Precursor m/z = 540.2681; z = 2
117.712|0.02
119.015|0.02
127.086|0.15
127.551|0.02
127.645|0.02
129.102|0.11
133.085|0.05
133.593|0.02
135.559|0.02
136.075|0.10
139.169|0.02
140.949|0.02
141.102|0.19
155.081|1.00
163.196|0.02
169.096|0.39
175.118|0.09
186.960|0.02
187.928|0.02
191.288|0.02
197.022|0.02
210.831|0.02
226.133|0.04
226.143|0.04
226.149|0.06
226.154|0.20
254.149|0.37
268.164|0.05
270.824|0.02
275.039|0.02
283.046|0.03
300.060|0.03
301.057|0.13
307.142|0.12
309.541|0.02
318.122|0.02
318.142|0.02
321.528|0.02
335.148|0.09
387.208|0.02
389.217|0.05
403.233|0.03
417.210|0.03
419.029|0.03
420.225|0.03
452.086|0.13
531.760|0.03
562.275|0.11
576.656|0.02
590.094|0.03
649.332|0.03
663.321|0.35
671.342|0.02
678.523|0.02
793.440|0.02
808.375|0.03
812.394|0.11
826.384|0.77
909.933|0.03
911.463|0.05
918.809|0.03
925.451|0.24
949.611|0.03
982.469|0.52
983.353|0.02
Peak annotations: 155.081 b2, 826.384 y6, 982.469 y8, 254.149 b3, 663.321 y5, 925.451 y7, 226.154 a3, 127.086 a2, 562.275 y4, 136.075 immonium Y, 175.118 y1, 335.148 y2, 389.217 a4, 808.375 y6-H2O, 417.210 b4, 318.122 y2-NH3
Proposed peptide: PGVYTNIC(+57.02)R
Assignment confidence: very strong
Modified residues: carbamidomethylation on C8 | Calculated monoisotopic mass: 1078.5230 Da | Share of listed intensity explained: 64% | Bond coverage: 7 of 8 | Measured neutral mass: 1078.522 Da

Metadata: The sample is from Homo sapiens. Digestion enzyme: trypsin. Frag. method: HCD.